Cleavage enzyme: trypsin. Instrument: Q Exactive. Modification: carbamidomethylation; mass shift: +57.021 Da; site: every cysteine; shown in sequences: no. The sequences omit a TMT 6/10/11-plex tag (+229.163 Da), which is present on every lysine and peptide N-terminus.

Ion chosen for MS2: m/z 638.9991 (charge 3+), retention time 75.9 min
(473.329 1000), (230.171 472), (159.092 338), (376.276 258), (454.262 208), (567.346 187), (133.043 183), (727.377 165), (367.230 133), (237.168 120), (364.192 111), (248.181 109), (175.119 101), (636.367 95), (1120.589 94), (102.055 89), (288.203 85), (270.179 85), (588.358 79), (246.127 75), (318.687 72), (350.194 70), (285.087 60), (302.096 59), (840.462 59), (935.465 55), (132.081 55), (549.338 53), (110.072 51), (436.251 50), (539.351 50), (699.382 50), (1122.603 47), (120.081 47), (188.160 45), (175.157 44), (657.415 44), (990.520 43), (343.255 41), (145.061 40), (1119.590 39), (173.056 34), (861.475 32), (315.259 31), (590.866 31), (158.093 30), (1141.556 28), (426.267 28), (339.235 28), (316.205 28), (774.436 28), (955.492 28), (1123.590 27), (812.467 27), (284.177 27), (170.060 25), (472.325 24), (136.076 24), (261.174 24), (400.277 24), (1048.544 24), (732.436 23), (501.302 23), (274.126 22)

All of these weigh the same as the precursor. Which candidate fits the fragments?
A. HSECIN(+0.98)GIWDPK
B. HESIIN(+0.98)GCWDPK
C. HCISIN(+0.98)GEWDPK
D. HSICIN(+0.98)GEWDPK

D - HSICIN(+0.98)GEWDPK. Number of matched b and y ions: 8 for A, 7 for B, 11 for C and 14 for D.

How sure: 0.98
Identified fragments:
mz,ion
102.06,E immonium
110.07,H immonium
133.04,C(cam) immonium
145.06,N(+0.98)G-CO internal
159.09,W immonium
173.06,N(+0.98)G internal
230.17,tag ion
237.17,y2++
284.18,b3++
302.10,N(+0.98)GE internal
339.24,a1
364.19,b4++
367.23,b1
376.28,y1
426.27,a2
436.25,b2-H2O
454.26,b2
473.33,y2
539.35,a3
549.34,b3-H2O
567.35,b3
588.36,y3
699.38,a4
727.38,b4
774.44,y4
812.47,a5
840.46,b5
955.49,b6
1141.56,b8